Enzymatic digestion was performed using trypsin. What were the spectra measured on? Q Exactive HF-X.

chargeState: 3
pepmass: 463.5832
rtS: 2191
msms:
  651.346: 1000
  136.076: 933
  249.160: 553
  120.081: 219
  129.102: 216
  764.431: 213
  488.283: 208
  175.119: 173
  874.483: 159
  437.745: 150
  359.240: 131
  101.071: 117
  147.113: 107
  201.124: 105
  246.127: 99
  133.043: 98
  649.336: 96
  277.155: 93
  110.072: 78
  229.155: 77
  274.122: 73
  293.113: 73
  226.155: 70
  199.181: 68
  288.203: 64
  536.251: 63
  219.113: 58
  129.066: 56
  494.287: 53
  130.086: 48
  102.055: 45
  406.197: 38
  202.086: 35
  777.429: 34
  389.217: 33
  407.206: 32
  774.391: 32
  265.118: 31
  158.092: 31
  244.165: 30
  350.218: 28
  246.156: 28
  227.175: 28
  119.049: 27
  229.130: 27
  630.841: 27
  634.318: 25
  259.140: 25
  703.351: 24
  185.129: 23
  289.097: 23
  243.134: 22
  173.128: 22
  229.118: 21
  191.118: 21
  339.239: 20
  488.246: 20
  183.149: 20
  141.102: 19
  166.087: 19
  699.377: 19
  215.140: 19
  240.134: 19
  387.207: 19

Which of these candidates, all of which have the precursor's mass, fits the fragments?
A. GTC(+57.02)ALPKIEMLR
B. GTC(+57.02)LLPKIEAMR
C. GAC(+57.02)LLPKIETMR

Candidate C. The b and y ions that match come to 2 for A, 1 for B and 12 for C.

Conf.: 99%
Peak assignments: 101.071 -> a2, 102.055 -> E immonium, 129.066 -> b2, 133.043 -> C(cam) immonium, 158.092 -> y1-NH3, 175.119 -> y1, 289.097 -> b3, 389.217 -> y6^2, 407.206 -> y3, 437.745 -> y7^2, 494.287 -> y8^2, 536.251 -> y4, 630.841 -> y10^2, 649.336 -> y5, 777.429 -> y6, 874.483 -> y7
Likely also present: YLYEIAR, charge 2, m/z 464.25; its peaks: 246.156 -> y2, 277.155 -> b2, 359.240 -> y3, 488.283 -> y4, 651.346 -> y5, 764.431 -> y6